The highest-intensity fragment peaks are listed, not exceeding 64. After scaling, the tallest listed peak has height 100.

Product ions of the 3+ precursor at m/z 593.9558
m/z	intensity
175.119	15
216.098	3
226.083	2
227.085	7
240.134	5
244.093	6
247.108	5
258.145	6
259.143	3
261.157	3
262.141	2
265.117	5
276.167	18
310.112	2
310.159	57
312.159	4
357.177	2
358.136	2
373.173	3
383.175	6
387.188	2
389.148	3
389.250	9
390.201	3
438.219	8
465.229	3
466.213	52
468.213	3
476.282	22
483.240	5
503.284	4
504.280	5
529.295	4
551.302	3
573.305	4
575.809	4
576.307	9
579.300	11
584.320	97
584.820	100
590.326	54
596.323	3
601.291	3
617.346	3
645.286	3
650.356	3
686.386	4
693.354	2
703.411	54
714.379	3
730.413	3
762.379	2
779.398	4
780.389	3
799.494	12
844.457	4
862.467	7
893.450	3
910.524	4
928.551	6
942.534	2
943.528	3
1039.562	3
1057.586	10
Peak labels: y(1) at 175.119; y(4) at 504.280; b(5) at 645.286; y(6)-H2O at 686.386; y(8)-H2O at 844.457; y(8) at 862.467
Interpretation: KNNC[Carbamidomethyl]QC[Carbamidomethyl]LGTSLESIR 90%
Mods: carbamidomethylation on C4 and carbamidomethylation on C6
Elemental formula: C70H122N24O26S2
Theoretical neutral mass: 1778.8404 Da
Precursor mass error: +2.9 ppm
Intensity explained: 6%
Cleavages seen: 4 of 14
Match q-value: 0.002
Measured neutral mass: 1778.846 Da
Order not fixed by the main ion series: K1-Q5, C6-L7, G8-L11, E12-I14
Likely co-fragmented peptide: KEEPILSIEK (2+), giving b(2) at 258.145; b(3) at 387.188; y(7) at 799.494; b(8) at 910.524; b(9) at 1039.562

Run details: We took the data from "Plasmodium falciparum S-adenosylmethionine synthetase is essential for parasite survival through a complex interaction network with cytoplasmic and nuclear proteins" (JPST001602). Conditions of this sample: organism: Plasmodium falciparum; strain: NF54; extract: streptavidin pull-down of biotinylated proteins; method: nanoLC-MS/MS Orbitrap Exploris 480 DDA positive mode. Digested with trypsin. Fragment ions were generated by HCD.